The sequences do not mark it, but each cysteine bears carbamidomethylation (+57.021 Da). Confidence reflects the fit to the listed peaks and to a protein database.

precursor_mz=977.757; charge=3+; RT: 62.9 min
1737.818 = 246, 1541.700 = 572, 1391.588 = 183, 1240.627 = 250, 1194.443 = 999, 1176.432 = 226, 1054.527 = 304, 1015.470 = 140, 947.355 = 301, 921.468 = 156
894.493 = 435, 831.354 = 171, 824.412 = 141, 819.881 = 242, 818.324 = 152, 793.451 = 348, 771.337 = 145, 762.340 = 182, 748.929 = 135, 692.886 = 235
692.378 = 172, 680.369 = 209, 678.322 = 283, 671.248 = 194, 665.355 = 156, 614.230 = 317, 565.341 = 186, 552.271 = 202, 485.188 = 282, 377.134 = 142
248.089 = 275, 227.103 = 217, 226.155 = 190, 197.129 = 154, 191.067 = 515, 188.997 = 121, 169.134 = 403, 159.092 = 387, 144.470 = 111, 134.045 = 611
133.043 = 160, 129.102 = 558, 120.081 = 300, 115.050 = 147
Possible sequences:
#1 KPPEIDITCWDADPVPEEEEGFEGGD, probability 0.99
PTMs: only the fixed ones; Theoretical neutral mass: 2930.2440 Da; Bonds covered: 15 of 25; Taxon: Homo sapiens; Specificity: one end was not made by the enzyme; Residues the ladder does not order: K1-P2, P3-I5, A12-D13, P16-F22
Ions assigned: 134.045 y1; 191.067 y2; 248.089 y3; 377.134 y4; 1194.443 y11; 226.155 b2; 565.341 b5; 680.369 b6; 793.451 b7; 894.493 b8; 1054.527 b9; 1240.627 b10; 678.322 b11 2+; 1541.700 b13; 819.881 b14 2+; 1737.818 b15; 1176.432 y11-H2O; 762.340 b13-H2O 2+; 115.050 internal GG; 169.134 internal PV-CO; 197.129 internal PV; 227.103 internal PE; 485.188 internal PEEE; 552.271 internal PPEID; 614.230 internal PEEEE; 665.355 internal PPEIDI; 120.081 immonium F; 133.043 immonium C(cam); 159.092 immonium W

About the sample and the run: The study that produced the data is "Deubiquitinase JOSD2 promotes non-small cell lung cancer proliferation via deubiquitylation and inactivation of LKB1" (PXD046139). The sample was taken from Homo sapiens. Conditions of this sample: material: cell lysate affinity pull-down. Cleaved with trypsin. MS/MS on Q Exactive Plus, fragmentation by HCD.